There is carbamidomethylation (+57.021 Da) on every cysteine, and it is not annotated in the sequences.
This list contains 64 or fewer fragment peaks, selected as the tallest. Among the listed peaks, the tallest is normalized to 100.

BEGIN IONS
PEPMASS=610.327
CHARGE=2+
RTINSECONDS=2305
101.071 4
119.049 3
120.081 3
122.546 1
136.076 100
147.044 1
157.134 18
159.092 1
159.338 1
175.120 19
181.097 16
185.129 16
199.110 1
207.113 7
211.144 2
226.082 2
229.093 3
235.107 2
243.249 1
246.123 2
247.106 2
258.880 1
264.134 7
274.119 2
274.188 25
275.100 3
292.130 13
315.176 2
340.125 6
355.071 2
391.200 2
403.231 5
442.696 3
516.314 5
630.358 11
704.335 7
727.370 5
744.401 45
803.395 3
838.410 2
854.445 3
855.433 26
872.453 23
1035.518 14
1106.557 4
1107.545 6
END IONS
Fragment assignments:
* 101.071 = immonium Q
* 136.076 = immonium Y
* 157.134 = a_2
* 175.120 = y_1
* 185.129 = b_2
* 207.113 = AY-CO internal
* 229.093 = NN internal
* 235.107 = AY internal
* 264.134 = YQ-CO internal
* 274.188 = y_2
* 292.130 = YQ internal
* 403.231 = y_3
* 516.314 = y_4
* 630.358 = y_5
* 704.335 = b_6
* 727.370 = y_6-NH3
* 744.401 = y_6
* 854.445 = y_7-H2O
* 855.433 = y_7-NH3
* 872.453 = y_7
* 1035.518 = y_8
* 1106.557 = y_9
Best candidate: LAYQNNLEVR
Reliability: 0.99
Mods: none | Chemical formula: C53H86N16O17 | Calculated monoisotopic mass: 1218.6357 Da | Intensity explained: 83% | Cleavages seen: 9 of 9 | Protein match: Motility protein A (HMPREF9195_01565, A0AA87NL93) | Protein positions: 206-215 | Measured neutral mass: 1218.639 Da

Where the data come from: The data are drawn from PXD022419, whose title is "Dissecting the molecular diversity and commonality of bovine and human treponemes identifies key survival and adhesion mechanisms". Experimental condition: material: cell pellet. Cleavage enzyme: trypsin. The measurements were made on Q Exactive.